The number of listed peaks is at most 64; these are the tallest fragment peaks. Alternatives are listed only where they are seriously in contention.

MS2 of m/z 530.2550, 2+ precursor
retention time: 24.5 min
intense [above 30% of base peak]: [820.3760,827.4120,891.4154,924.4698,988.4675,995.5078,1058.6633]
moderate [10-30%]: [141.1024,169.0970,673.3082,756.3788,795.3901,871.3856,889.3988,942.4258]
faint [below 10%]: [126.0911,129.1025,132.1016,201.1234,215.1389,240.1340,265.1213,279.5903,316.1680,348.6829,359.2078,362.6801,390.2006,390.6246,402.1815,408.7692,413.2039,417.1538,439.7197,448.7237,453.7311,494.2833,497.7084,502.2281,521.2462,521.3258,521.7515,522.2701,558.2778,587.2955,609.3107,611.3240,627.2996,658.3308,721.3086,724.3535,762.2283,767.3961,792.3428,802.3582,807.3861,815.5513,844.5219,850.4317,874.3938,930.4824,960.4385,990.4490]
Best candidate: APAFDRHM(+15.99)V - 0.99
Modifications: oxidation on M8 | Share of listed intensity explained: 71% | Protein: Synaptojanin-2 (SYNJ2, O15056) | Protein positions: 281-289 | Taxon: Homo sapiens | Precursor neutral mass: 1058.495 Da
Marked peaks: 141.1024 a2; 169.0970 b2; 201.1234 y2-64; 240.1340 b3; 265.1213 y2; 316.1680 internal-PAF; 402.1815 y3; 494.2833 y4-64; 502.2281 b5; 521.2462 p-18(2+); 558.2778 y4; 587.2955 internal-PAFDR; 609.3107 y5-64; 658.3308 b6; 673.3082 y5; 724.3535 internal-PAFDRH; 756.3788 y6-64; 767.3961 a7; 795.3901 b7; 802.3582 y6-18; 820.3760 y6; 827.4120 y7-64; 874.3938 y7-17; 891.4154 y7; 924.4698 y8-64; 942.4258 b8; 988.4675 y8

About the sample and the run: Taxonomy: Homo sapiens. Sample details: strain: C1R.B*07:02; material: B-lymphoblastoid cells; genotype: transfected with HLA-B*07:02; treatment: uninfected; extract: HLA class I peptides immunopurified with W6/32 antibody; fraction: pool 4. The peptides were not produced by a protease digestion step. What were the spectra measured on? Q Exactive.